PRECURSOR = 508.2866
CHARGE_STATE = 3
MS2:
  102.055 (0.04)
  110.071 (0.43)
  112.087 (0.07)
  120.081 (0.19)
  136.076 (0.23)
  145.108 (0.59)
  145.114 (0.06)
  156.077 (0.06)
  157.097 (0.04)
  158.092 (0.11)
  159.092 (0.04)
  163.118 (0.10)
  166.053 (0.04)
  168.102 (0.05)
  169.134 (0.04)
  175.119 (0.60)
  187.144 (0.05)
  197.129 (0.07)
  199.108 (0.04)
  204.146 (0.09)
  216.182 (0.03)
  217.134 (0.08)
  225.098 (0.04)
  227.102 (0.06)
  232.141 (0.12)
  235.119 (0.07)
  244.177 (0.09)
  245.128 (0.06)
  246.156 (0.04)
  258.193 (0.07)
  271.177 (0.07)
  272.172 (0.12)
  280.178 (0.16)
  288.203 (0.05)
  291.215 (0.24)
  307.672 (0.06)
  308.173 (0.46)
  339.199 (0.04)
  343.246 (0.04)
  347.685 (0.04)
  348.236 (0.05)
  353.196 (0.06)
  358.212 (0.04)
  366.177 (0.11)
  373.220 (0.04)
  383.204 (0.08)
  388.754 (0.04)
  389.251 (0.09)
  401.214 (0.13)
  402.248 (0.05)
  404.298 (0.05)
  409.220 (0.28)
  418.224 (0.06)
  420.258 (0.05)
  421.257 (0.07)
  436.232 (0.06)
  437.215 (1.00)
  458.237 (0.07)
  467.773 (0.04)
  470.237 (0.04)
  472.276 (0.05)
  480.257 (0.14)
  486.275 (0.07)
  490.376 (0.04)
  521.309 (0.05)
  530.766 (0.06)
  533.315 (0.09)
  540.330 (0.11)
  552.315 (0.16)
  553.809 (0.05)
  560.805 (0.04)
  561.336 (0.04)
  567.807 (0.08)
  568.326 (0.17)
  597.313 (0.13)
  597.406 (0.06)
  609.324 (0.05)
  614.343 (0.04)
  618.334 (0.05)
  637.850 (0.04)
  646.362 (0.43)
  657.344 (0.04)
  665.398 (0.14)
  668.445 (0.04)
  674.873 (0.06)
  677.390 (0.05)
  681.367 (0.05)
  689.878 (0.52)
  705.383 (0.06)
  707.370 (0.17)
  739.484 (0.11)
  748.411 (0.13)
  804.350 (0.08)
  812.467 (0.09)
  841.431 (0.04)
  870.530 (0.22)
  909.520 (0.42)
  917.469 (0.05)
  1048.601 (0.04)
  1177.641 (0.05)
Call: (itraq4)-SPERPFLYTLR (0.99)
Monoisotopic mass: 1521.8425 Da
Precursor error: -3.0 ppm
Bonds covered: 9 of 10
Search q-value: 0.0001
Source protein: Phospholipase B1, membrane-associated (Plb1, Q3TTY0)
Residues: 1395-1405
Taxon: Mus musculus
Cleavage: one end was not made by the enzyme
Order not shown by the fragments: P2-E3
Marked peaks: Imm-E at 102.06, Imm-R-NH3 at 112.09, Imm-F at 120.08, Imm-Y at 136.08, cleaved tag at 145.11, y(1)-NH3 at 158.09, y(1) at 175.12, a(1) at 204.15, b(1) at 232.14, y(2)-NH3 at 271.18, y(2) at 288.20, b(4)^2 at 307.67, b(5)-NH3^2 at 347.69, PFL internal at 358.21, PER internal at 383.20, y(3) at 389.25, b(3) at 458.24, PERP internal at 480.26, b(7)^2 at 486.28, y(8)^2 at 533.32, y(4) at 552.32, b(8)^2 at 567.81, b(4)-NH3 at 597.31, b(9)-H2O^2 at 609.32, b(4) at 614.34, b(9)^2 at 618.33, y(10)-NH3^2 at 637.85, y(10)^2 at 646.36, y(5) at 665.40, b(10)^2 at 674.87, y(6) at 812.47, b(6)-NH3 at 841.43, y(7) at 909.52, y(8)-NH3 at 1048.60, y(9)-NH3 at 1177.64

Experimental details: The sample material stems from Mus musculus. Recorded for this sample: material: sperm; itraq mix: Cmtm4 knockout and wild type. The peptides come from proteins digested with trypsin. For these measurements the instrument was Q Exactive.